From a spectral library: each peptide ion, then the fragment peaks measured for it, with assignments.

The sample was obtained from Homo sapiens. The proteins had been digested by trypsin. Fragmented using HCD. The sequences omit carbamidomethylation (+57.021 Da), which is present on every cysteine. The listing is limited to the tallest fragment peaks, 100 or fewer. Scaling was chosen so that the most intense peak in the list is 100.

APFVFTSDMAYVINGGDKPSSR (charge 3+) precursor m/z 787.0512
• 104.053/6 [immonium M]
• 120.081/100 [immonium F]
• 129.102/14
• 130.086/4
• 136.076/42 [immonium Y]
• 141.102/28 [a2]
• 147.113/9
• 159.092/5
• 169.097/42 [b2]
• 169.134/5
• 171.113/4
• 175.119/10 [y1]
• 185.165/6 [internal VI-CO]
• 197.129/8
• 199.108/9
• 200.140/10 [internal IN-CO]
• 201.124/7
• 205.098/11
• 213.160/5 [internal VI]
• 217.134/20 [internal PF-CO]
• 219.150/19 [internal FV-CO]
• 221.415/5
• 221.431/7
• 227.103/9
• 228.135/10 [internal IN]
• 233.129/5
• 245.129/24 [internal PF]
• 246.091/17
• 247.145/9 [internal FV]
• 261.124/8
• 263.139/4 [internal YV]
• 284.124/5
• 284.198/7
• 288.171/4 [a3]
• 296.197/6
• 298.157/5 [b3-H2O]
• 316.166/47 [b3]
• 344.197/18 [internal PFV]
• 347.193/5
• 360.192/10
• 372.225/4
• 387.239/24 [a4]
• 391.197/8
• 415.234/26 [b4]
• 431.265/4
• 446.236/29 [y4]
• 459.226/10 [y9 2+]
• 459.260/5
• 471.295/7
• 491.267/5 [internal PFVF]
• 506.191/5
• 510.256/5
• 515.768/11 [y10 2+]
• 534.308/6 [a5]
• 562.302/6 [b5]
• 565.301/6 [y11 2+]
• 574.332/26 [y5]
• 602.300/4
• 607.843/4
• 608.345/5
• 611.304/58
• 623.340/5
• 646.833/8 [y12 2+]
• 653.256/5
• 682.356/6 [y13 2+]
• 684.844/7
• 746.380/5 [y7]
• 747.871/9 [y14 2+]
• 752.389/5
• 763.372/6 [y21 3+]
• 803.401/24 [y8]
• 805.394/6 [y15 2+]
• 848.901/18 [y16 2+]
• 865.405/5 [b8]
• 899.426/26 [y17 2+]
• 917.444/49 [y9]
• 938.480/4
• 964.447/7 [y18-NH3 2+]
• 972.960/48 [y18 2+]
• 983.497/11
• 995.506/17
• 1013.499/8 [y10-NH3]
• 1022.495/18 [y19 2+]
• 1030.528/44 [y10]
• 1067.490/11 [b10]
• 1084.564/9
• 1096.032/15 [y20 2+]
• 1114.539/16
• 1124.543/10
• 1129.596/24 [y11]
• 1177.537/7
• 1213.611/8
• 1214.670/8
• 1215.700/7
• 1221.601/31
• 1230.550/5 [b11]
• 1292.661/16 [y12]
• 1312.685/6
• 1346.687/5
• 1363.696/9 [y13]
How sure: 0.99

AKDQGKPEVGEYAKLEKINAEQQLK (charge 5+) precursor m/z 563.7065
• 101.072/9 [immonium Q]
• 102.056/7 [immonium E]
• 110.072/4
• 120.081/11
• 129.103/100 [y1-H2O]
• 130.087/10 [y1-NH3]
• 133.086/6
• 136.076/19 [immonium Y]
• 147.113/18 [y1]
• 173.130/10
• 175.120/9
• 183.114/3 [b2-NH3]
• 186.088/12
• 186.126/9
• 189.087/12
• 199.182/7
• 200.140/12 [b2]
• 201.124/11
• 215.140/3
• 217.082/18
• 218.151/4
• 219.151/7
• 227.104/7
• 244.094/4
• 274.105/8
• 302.353/3
• 302.389/3
• 405.701/4
• 409.176/4
• 440.264/17
• 453.742/7
• 481.285/6 [y12 3+]
• 511.302/9
• 531.789/33
• 536.312/4 [y9 2+]
• 538.276/3
• 540.286/7
• 542.255/8
• 544.782/3
• 545.339/22
• 545.792/3
• 546.293/4
• 547.548/25
• 547.798/22
• 549.501/22 [y24 5+]
• 549.604/3
• 549.694/15
• 549.907/9
• 553.795/24
• 554.299/26
• 556.706/7
• 556.971/8
• 557.306/12
• 557.625/10
• 559.322/13 [y14 3+]
• 560.106/17 [prec-H2O 5+]
• 560.305/23 [prec-NH3 5+]
• 560.505/15 [prec-NH3 5+ M+1]
• 560.701/8 [prec-NH3 5+ M+2]
• 580.065/3
• 601.334/3
• 605.312/3
• 607.324/3
• 607.571/4
• 611.833/7
• 621.339/12 [y16 3+]
• 621.592/12
• 626.322/14
• 628.345/10 [b6]
• 641.328/3
• 644.101/3
• 644.376/4
• 645.365/3 [y5]
• 650.353/7
• 650.603/6
• 654.367/13 [y17 3+]
• 654.597/55
• 654.848/53
• 655.107/21
• 657.381/15 [y11 2+]
• 679.341/3
• 686.880/4
• 687.125/4
• 689.306/17
• 690.320/8
• 697.380/4 [y18 3+]
• 716.400/9 [y6]
• 721.427/9 [y12 2+]
• 729.727/38 [y19 3+]
• 743.392/3
• 791.453/3
• 809.430/4
• 810.415/3
• 828.411/9
• 830.444/10 [y7]
• 880.497/8
• 909.395/20
• 910.416/10
• 931.504/4 [y16 2+]
• 2256.254/4
How sure: 0.99

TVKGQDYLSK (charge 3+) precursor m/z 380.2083
• 101.071/10 [immonium Q]
• 102.055/7
• 104.053/7
• 110.072/16
• 112.087/6
• 120.081/14
• 128.107/6
• 129.065/3
• 129.102/100 [y1-H2O]
• 130.086/26 [y1-NH3]
• 136.076/48 [immonium Y]
• 141.102/3
• 147.113/40 [y1]
• 155.118/9
• 157.134/7
• 159.077/3
• 166.086/3
• 171.113/8
• 173.129/44 [a2]
• 175.071/9
• 175.119/41
• 183.113/8 [b2-H2O]
• 183.150/5
• 185.165/7
• 186.123/3
• 187.144/3
• 199.181/51
• 201.124/12 [b2]
• 203.121/6
• 207.113/6
• 209.567/5
• 209.592/8
• 215.140/7
• 216.134/7 [y2-H2O]
• 227.176/13
• 234.145/32 [y2]
• 235.145/9
• 240.135/2
• 251.103/3
• 274.189/3
• 279.175/21
• 286.184/2
• 288.203/3
• 302.375/5
• 303.215/3
• 312.177/7
• 315.165/3 [b6 2+]
• 316.165/10
• 324.144/34
• 329.176/3
• 330.192/3
• 345.176/4
• 347.234/17
• 348.216/12
• 370.713/7
• 371.208/7
• 371.705/8
• 372.194/3
• 374.188/3
• 374.523/6
• 405.211/13
• 423.215/3
• 425.262/3
• 429.211/12 [internal KGQD]
• 430.279/3
• 447.227/3
• 452.230/3
• 459.247/3
• 460.289/8
• 461.237/19 [y8-NH3 2+]
• 469.751/35 [y8 2+]
• 483.270/10
• 489.278/7
• 510.290/10 [y4]
• 511.278/3
• 512.776/3
• 513.312/7
• 516.243/10
• 519.285/13 [y9 2+]
• 526.310/8
• 527.313/9
• 531.290/8
• 534.252/81
• 535.268/3
• 546.302/6
• 550.227/11
• 557.342/12
• 586.317/7
• 588.348/7
• 592.275/6
• 614.306/7
• 625.321/6 [y5]
• 627.373/3
• 628.308/3
• 629.324/11 [b6]
• 645.354/16
• 647.334/26
• 792.390/5 [b7]
• 793.380/8 [y7-NH3]
• 810.403/25 [y7]
How sure: 0.99

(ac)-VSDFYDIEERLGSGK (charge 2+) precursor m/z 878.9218
• 106.574/5
• 107.421/6
• 112.218/6
• 114.091/63 [a1]
• 120.081/33 [immonium F]
• 129.101/18 [y1-H2O]
• 130.086/11 [y1-NH3]
• 136.075/24 [immonium Y]
• 136.403/7
• 144.817/7
• 147.112/19 [y1]
• 148.147/7
• 168.589/7
• 176.190/6
• 185.092/12
• 193.096/7
• 200.100/7
• 201.123/35 [a2]
• 204.132/9 [y2]
• 211.108/31 [b2-H2O]
• 218.149/11
• 229.118/25 [b2]
• 252.133/6
• 308.125/12
• 314.097/10
• 326.135/41 [b3-H2O]
• 333.110/7
• 344.146/96 [b3]
• 348.187/16 [y4]
• 350.137/7 [internal SDF]
• 385.133/8
• 419.118/8
• 461.275/13 [y5]
• 463.217/24 [a4]
• 491.214/33 [b4]
• 501.162/8
• 560.087/6
• 617.374/13 [y6]
• 628.383/11
• 628.886/17
• 654.266/7 [b5]
• 666.339/7
• 707.355/27 [y12 2+]
• 720.880/18
• 721.385/19
• 746.414/16 [y7]
• 750.391/7
• 765.368/12
• 769.311/17 [b6]
• 808.885/11
• 829.396/6
• 861.423/19
• 869.928/40 [prec-H2O 2+]
• 870.423/49 [prec-NH3 2+]
• 875.461/50 [y8]
• 886.959/7
• 932.484/7
• 956.269/11
• 982.833/8
• 988.544/29 [y9]
• 989.560/15
• 1072.633/14
• 1085.555/11 [y10-H2O]
• 1103.565/100 [y10]
• 1143.645/8
• 1189.576/10
• 1249.646/11
• 1266.627/66 [y11]
• 1413.699/18 [y12]
• 1528.738/35 [y13]
• 1538.730/13
• 1547.193/8
• 1615.769/25 [y14]
How sure: 0.99

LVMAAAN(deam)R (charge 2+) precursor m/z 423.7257
• 100.076/13
• 100.112/37
• 101.071/18
• 102.055/15
• 104.053/27 [immonium M]
• 110.071/20
• 114.091/4
• 114.128/10
• 115.086/3
• 116.070/33
• 118.086/3
• 120.080/16
• 128.071/3
• 129.102/31
• 130.086/18
• 131.081/3
• 131.117/4
• 132.065/4
• 133.127/3
• 134.111/3
• 134.993/4
• 136.075/22
• 137.104/3
• 137.116/4
• 141.102/5
• 142.086/4
• 143.117/5
• 146.037/3
• 146.062/8
• 146.081/35
• 147.112/14
• 151.137/4
• 154.085/3
• 155.116/4
• 157.133/4
• 167.080/20
• 171.113/5
• 173.128/29
• 174.057/3
• 175.089/4
• 175.119/29 [y1]
• 181.138/3
• 185.127/15
• 185.164/85 [a2]
• 187.108/3
• 201.123/9
• 203.085/5
• 211.009/34
• 213.159/39 [b2]
• 215.083/3
• 219.132/4
• 222.109/9
• 228.098/3
• 234.143/9
• 239.112/3
• 242.149/5
• 250.103/3
• 272.134/4 [y2-H2O]
• 290.145/12 [y2]
• 315.201/3
• 318.202/3
• 327.188/3
• 328.015/4
• 344.156/4 [y3-NH3]
• 344.195/3 [b3]
• 349.201/4
• 361.180/5 [y3]
• 366.226/4
• 375.233/4
• 383.207/4
• 384.690/3
• 390.698/5
• 391.202/9
• 392.214/3
• 396.253/3
• 397.758/3
• 406.784/3
• 407.952/9
• 410.248/3
• 413.211/9
• 413.720/3
• 414.718/3 [prec-H2O 2+]
• 416.051/3
• 432.216/23 [y4]
• 459.017/3
• 463.288/3
• 469.281/3
• 473.235/5
• 477.262/4
• 489.265/12
• 494.275/3
• 503.257/43 [y5]
• 543.314/21
• 603.345/4
• 620.373/3
• 634.294/100 [y6]
• 636.293/4
• 689.383/3
• 733.356/11 [y7]
• 863.497/3
How sure: 0.99